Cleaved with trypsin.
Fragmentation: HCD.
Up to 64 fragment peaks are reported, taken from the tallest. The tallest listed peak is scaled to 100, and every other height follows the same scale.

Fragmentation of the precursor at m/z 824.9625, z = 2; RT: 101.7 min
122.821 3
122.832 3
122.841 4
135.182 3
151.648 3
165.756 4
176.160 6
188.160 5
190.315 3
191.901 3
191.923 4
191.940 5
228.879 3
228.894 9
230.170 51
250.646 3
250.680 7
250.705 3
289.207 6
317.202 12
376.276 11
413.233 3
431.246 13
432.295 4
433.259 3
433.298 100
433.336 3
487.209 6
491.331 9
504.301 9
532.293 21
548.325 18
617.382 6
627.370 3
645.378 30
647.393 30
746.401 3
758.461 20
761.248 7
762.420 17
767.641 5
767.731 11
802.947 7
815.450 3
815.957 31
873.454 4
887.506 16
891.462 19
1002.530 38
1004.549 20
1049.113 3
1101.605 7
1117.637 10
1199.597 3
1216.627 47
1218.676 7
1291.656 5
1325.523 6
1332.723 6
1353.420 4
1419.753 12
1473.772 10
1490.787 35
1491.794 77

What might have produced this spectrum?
{"[+229.1629]-SNTLLEDVN[+0.9840]GK[+229.1629]": "99%"}

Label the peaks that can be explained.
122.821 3 ?
122.832 3 ?
122.841 4 ?
135.182 3 ?
151.648 3 ?
165.756 4 ?
176.160 6 ?
188.160 5 ?
190.315 3 ?
191.901 3 ?
191.923 4 ?
191.940 5 ?
228.879 3 ?
228.894 9 ?
230.170 51 tag ion
250.646 3 ?
250.680 7 ?
250.705 3 ?
289.207 6 a1
317.202 12 b1
376.276 11 y1
413.233 3 b2-H2O
431.246 13 b2
432.295 4 ?
433.259 3 ?
433.298 100 y2
433.336 3 ?
487.209 6 ?
491.331 9 ?
504.301 9 a3
532.293 21 b3
548.325 18 y3
617.382 6 a4
627.370 3 b4-H2O
645.378 30 b4
647.393 30 y4
746.401 3 ?
758.461 20 b5
761.248 7 ?
762.420 17 y5
767.641 5 ?
767.731 11 ?
802.947 7 ?
815.450 3 ?
815.957 31 prec-H2O^2
873.454 4 y6-H2O
887.506 16 b6
891.462 19 y6
1002.530 38 b7
1004.549 20 y7
1049.113 3 ?
1101.605 7 b8
1117.637 10 y8
1199.597 3 b9-NH3
1216.627 47 b9
1218.676 7 y9
1291.656 5 ?
1325.523 6 ?
1332.723 6 y10
1353.420 4 ?
1419.753 12 ?
1473.772 10 ?
1490.787 35 ?
1491.794 77 ?

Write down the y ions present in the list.
y1, y2, y3, y4, y5, y6, y7, y8, y9 and y10.

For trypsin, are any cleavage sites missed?
There are none.